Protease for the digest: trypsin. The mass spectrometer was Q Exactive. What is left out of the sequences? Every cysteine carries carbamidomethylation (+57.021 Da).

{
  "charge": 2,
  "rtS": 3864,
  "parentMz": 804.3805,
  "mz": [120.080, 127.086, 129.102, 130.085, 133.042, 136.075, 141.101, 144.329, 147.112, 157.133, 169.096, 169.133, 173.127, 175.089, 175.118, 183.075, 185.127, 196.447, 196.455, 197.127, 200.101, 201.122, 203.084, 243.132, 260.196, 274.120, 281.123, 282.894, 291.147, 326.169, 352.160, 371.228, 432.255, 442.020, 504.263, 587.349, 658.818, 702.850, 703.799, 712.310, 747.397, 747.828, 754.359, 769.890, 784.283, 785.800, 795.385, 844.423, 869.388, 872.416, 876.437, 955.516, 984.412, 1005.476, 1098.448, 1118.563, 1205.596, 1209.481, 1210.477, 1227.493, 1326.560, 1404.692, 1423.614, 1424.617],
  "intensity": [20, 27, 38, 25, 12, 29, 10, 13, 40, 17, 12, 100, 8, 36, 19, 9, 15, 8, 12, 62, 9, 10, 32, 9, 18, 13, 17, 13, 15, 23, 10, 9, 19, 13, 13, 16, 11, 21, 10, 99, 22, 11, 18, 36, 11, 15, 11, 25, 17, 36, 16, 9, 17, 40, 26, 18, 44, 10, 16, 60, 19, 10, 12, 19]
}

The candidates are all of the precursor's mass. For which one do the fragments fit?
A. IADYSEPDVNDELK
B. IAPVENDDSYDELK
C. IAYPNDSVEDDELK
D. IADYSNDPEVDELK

Option B.

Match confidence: fairly high
Assigned peaks: 147.112 is y1, 260.196 is y2, 504.263 is y4, 754.359 is y6, 869.388 is y7, 984.412 is y8, 1098.448 is y9, 1227.493 is y10, 1326.560 is y11, 1423.614 is y12, 712.310 is y12 2+, 747.828 is y13 2+, 185.127 is b2, 129.102 is y1-H2O, 130.085 is y1-NH3, 371.228 is y3-H2O, 1209.481 is y10-H2O, 1210.477 is y10-NH3, 703.799 is y12-NH3 2+, 157.133 is a2, 326.169 is PVE internal, 136.075 is Imm-Y, 1424.617 is y12 iso1